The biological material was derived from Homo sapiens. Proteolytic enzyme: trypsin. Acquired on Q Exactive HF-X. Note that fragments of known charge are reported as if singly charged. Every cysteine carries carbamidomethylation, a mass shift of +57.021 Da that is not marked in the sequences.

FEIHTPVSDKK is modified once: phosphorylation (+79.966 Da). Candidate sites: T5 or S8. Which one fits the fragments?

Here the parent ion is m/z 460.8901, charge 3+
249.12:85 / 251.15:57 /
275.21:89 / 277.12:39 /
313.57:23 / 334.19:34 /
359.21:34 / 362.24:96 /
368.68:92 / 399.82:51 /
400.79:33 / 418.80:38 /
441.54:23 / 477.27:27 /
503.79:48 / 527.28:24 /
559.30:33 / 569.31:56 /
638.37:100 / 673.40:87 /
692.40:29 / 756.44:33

y4 at 477.27 and y6 at 673.40 will fit T5 but will not fit S8. The residue carrying it is T5: FEIHT[Phospho]PVSDKK.

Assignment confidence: 99%
Peak labels:
* 249.12 = a2
* 275.21 = y2
* 277.12 = b2
* 477.27 = y4
* 503.79 = y9-H3PO4(2+)
* 527.28 = int(PVSDK)
* 559.30 = y5-NH3
* 673.40 = y6
* 756.44 = y7-H3PO4